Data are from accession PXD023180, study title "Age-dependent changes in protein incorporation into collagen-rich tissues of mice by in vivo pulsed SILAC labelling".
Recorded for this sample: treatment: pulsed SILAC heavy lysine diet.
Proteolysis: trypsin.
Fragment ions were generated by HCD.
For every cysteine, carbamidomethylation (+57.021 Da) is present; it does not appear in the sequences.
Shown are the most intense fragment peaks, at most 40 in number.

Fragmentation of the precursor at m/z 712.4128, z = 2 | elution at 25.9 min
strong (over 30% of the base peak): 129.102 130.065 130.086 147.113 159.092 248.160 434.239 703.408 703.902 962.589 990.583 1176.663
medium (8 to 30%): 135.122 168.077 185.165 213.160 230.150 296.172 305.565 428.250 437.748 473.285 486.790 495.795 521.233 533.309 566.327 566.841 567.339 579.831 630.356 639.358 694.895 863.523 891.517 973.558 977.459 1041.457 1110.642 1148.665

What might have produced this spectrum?
QGKPRPQVVWTK [99%]

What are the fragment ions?
129.102	y1-H2O
130.086	y1-NH3
147.113	y1
159.092	imm(W)
168.077	b2-H2O
230.150	y2-H2O
248.160	y2
296.172	b3-H2O
434.239	y3
437.748	b8-NH3++
486.790	b9-H2O++
495.795	b9++
533.309	y4
567.339	b5
579.831	b10-H2O++
630.356	b11-H2O++
639.358	b11++
703.408	prec-H2O++
703.902	prec-NH3++
863.523	a8
891.517	b8
962.589	a9
973.558	b9-NH3
990.583	b9
1110.642	y9
1148.665	a10
1176.663	b10

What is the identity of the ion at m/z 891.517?
The annotation at m/z 891.517 is b8, which stands for the first 8 residues (QGKPRPQV), charge 1+.

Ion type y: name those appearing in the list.
y1, y2, y3, y4 and y9.

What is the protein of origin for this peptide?
Myosin-binding protein C, fast-type (Mybpc2, Q5XKE0), residues 860 to 871.

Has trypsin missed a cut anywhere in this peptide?
Count: 0.